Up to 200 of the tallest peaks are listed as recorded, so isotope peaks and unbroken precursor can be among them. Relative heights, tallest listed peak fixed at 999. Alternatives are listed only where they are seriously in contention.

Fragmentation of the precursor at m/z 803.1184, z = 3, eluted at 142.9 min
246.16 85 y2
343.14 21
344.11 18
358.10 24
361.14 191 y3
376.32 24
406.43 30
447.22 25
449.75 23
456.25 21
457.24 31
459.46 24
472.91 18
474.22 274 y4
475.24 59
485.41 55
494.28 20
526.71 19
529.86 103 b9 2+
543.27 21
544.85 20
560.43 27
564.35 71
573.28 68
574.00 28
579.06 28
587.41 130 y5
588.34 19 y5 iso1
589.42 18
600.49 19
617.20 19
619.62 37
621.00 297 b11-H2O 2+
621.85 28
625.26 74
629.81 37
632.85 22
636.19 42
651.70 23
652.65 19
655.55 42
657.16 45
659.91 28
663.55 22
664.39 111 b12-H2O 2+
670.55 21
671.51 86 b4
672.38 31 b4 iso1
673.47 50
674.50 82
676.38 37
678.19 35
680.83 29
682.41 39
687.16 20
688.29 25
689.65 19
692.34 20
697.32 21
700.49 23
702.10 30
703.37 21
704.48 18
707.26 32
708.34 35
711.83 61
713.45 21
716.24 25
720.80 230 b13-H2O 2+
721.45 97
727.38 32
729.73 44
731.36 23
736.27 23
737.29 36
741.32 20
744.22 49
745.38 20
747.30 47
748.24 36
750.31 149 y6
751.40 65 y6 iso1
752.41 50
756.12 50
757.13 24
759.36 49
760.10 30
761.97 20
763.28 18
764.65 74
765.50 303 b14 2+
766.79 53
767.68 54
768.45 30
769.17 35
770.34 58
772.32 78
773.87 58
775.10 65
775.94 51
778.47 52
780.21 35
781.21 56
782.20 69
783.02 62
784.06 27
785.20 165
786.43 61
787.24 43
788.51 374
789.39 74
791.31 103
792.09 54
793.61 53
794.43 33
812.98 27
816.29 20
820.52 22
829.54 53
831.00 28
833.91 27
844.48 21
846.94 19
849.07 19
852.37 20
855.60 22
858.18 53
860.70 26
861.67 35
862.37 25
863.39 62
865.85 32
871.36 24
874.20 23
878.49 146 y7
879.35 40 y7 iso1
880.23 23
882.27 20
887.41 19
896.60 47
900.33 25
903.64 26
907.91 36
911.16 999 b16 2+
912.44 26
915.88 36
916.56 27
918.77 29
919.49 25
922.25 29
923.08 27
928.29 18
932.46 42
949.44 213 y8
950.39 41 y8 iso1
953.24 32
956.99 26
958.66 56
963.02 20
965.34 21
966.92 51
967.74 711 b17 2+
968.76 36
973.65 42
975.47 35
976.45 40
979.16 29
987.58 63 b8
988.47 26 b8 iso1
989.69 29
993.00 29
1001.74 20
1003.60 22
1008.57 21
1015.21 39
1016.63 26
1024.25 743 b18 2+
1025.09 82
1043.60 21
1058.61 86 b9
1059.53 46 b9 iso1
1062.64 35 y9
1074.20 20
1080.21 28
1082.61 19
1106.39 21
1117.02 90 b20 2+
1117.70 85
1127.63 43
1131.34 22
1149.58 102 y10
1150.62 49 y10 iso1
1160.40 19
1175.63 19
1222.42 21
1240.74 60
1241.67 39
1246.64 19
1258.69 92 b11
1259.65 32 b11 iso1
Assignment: (+229.16)-QVTITGSAASISLAQYLIN(+0.98)AR
Reliability: very likely
Runners-up: none
PTMs: a TMT 6/10/11-plex tag on the N-terminus and deamidation on N19
Elemental formula: C103[13C]4H180N27[15N]O34
Calculated mass: 2406.3321 Da
Precursor mass error: +0.5 ppm
Explained intensity: 47%
Backbone bonds with an ion: 13 of 20
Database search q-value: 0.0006
Source protein: Poly(rC)-binding protein 1 (PCBP1, Q15365)
Protein's organism: Homo sapiens
Residues the ladder does not order: Q1-I4, T5-A8, S10-I11

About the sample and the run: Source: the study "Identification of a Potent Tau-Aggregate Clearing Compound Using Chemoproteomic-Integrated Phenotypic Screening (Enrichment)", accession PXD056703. The sample comes from Homo sapiens. Sample conditions: strain: SH-SY5Y; material: cell lysate; extract: streptavidin enrichment of probe-labelled proteins. Proteins were digested with trypsin. How were the spectra acquired? On Orbitrap Fusion Lumos, using CID. The fragment scans are low resolution (about ±0.5 m/z).